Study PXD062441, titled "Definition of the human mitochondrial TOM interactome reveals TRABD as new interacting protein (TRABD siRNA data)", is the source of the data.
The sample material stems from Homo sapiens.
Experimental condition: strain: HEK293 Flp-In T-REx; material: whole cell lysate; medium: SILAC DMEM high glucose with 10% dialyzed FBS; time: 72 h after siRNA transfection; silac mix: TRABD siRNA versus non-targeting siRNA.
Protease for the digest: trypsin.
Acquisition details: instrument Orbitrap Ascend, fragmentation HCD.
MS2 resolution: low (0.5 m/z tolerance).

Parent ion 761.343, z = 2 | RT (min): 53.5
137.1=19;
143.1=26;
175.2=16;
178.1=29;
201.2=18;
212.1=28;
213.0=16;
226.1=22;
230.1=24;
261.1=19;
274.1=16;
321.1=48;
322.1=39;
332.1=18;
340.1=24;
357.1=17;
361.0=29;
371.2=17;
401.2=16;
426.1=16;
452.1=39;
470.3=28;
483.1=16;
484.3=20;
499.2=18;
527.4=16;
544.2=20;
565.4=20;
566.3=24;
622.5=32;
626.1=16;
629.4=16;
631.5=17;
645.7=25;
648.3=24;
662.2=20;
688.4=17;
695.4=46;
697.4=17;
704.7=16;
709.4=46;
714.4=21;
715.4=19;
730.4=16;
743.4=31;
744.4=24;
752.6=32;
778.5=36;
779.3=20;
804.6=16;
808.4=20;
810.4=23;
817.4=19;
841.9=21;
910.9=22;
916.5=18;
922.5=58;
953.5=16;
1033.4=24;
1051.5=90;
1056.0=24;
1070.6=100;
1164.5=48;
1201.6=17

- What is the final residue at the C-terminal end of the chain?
  Lysine [K].

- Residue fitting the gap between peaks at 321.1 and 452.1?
  They sit 131.0 apart, and that matches methionine (M) (residue mass 131.0).

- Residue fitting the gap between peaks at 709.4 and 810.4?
  The step is 101.0; threonine (T) has residue mass 101.0 and matches it.

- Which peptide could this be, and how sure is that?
  C(+57.02)C(+57.02)MPYTPIC(+57.02)IAK(+8.01)
Estimated probability: 99%
Could also be: none found

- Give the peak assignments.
  137.1 y_1-H2O+
226.1 y_2+
321.1 b_2+
452.1 b_3+
499.2 y_4+
709.4 y_6+
752.6 p-H2O++
810.4 y_7+
1070.6 y_9+
1201.6 y_10+